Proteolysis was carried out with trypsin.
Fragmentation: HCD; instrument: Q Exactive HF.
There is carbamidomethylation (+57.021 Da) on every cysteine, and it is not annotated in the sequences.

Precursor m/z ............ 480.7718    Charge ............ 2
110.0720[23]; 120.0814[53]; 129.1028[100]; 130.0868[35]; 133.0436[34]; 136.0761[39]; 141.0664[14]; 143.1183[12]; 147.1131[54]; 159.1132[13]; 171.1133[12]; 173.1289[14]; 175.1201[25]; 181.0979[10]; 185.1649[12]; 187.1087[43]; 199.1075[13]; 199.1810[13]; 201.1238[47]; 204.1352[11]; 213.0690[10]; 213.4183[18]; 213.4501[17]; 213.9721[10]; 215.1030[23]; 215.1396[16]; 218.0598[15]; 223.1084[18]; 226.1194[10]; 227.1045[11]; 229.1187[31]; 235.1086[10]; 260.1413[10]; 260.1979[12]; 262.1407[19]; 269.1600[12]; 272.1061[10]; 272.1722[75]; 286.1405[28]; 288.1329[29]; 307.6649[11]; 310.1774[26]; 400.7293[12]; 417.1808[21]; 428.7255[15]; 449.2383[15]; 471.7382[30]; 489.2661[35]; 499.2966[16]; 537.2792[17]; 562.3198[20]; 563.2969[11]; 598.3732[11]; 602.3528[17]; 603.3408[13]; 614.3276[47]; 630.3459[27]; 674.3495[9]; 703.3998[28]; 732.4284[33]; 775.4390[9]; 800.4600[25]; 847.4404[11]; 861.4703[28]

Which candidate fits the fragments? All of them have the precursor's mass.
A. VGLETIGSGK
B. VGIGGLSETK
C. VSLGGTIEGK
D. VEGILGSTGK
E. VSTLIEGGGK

Option: D; peptide: VEGILGSTGK. The b and y ion matches total 4 for A, 2 for B, 4 for C, 8 for D and 4 for E.

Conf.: 99%
Annotation: 129.1028 y1-H2O, 130.0868 y1-NH3, 147.1131 y1, 187.1087 y2-NH3, 201.1238 a2, 204.1352 y2, 229.1187 b2, 286.1405 b3, 449.2383 y5, 562.3198 y6, 732.4284 y8, 861.4703 y9